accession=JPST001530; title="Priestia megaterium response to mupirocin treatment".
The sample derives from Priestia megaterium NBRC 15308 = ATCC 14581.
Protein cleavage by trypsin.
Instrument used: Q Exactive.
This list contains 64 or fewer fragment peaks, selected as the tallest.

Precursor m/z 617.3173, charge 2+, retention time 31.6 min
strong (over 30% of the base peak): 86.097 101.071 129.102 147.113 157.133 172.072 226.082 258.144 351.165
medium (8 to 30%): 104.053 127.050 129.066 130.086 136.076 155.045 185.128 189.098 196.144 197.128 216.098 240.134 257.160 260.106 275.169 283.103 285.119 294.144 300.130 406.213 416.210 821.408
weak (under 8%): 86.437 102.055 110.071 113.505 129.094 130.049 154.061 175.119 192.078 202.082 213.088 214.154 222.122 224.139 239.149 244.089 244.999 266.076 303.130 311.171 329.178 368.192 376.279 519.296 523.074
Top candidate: GNQISNTLMQK
Match probability: 99%
Alternatives: none
Mods: none | Theoretical neutral mass: 1232.6183 Da | Precursor error: +1.4 ppm | Source protein: NAD kinase (nadK, A0A0B6ABP8) | Protein positions: 12-22 | Taxon: Priestia megaterium | Stretches of unproven order: G1-N2, I4-T7
Assigned peaks: 86.097 -> imm L/I, 101.071 -> imm Q, 104.053 -> imm M, 129.102 -> y1-H2O, 130.086 -> y1-NH3, 147.113 -> y1, 154.061 -> b2-H2O, 155.045 -> b2-NH3, 172.072 -> b2, 257.160 -> y2-H2O, 258.144 -> y2-NH3, 275.169 -> y2, 283.103 -> b3-NH3, 285.119 -> int(SNT-H2O), 300.130 -> b3, 303.130 -> int(SNT), 406.213 -> y3, 519.296 -> y4